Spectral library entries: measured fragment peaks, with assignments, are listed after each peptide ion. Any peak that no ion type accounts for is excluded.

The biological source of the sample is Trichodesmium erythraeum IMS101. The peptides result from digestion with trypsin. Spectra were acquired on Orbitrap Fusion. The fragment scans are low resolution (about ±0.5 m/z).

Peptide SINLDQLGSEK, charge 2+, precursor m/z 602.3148
173.1 (100) "a2+"
776.4 (47) "y7+"
1003.5 (43) "y9+"
420.2 (30) "y4+"
533.3 (24) "y5+"
1004.4 (23) "y9+ isotope"
201.1 (23) "b2+"
777.3 (21) "y7+ isotope"
889.4 (19) "y8+"
315.1 (15) "b3+"
661.3 (13) "y6+"
644.3 (11) "y6-NH3+"
986.4 (9) "y9-NH3+"
363.2 (8) "y3+"
276.1 (7) "y2+"
534.2 (7) "y5+ isotope"
129.2 (7) "y1-H2O+"
890.4 (7) "y8+ isotope"
987.4 (6) "y9-NH3+ isotope"
147.2 (6) "y1+"
421.1 (6) "y4+ isotope"
Posterior probability: 99%

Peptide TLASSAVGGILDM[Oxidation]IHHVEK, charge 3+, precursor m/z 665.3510
187.1 (100) "a2+"
215.2 (35) "b2+"
512.2 (19) "y4+"
649.3 (18) "y5+"
1364.6 (12) "y12+"
683.3 (12) "y12++"
1137.5 (10) "y9+"
1024.5 (10) "y8+"
276.2 (7) "y2+"
891.4 (7) "y7-H2O+"
286.2 (7) "b3+"
732.3 (7) "y13++"
375.2 (7) "y3+"
909.4 (7) "y7+"
890.9 (6) "y17++"
Posterior probability: 99%

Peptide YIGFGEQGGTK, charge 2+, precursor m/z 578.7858
880.4 (100) "y9+"
249.2 (84) "a2+"
881.4 (39) "y9+ isotope"
676.2 (27) "y7+"
823.4 (16) "y8+"
362.1 (15) "y4+"
862.3 (14) "y9-H2O+"
473.2 (13) "y5-NH3+"
490.2 (12) "y5+"
334.2 (11) "b3+"
277.2 (11) "b2+"
677.3 (8) "y7+ isotope"
129.1 (8) "y1-H2O+"
344.2 (7) "y4-H2O+"
619.3 (5) "y6+"
472.3 (5) "y5-H2O+"
305.2 (4) "y3+"
Posterior probability: 99%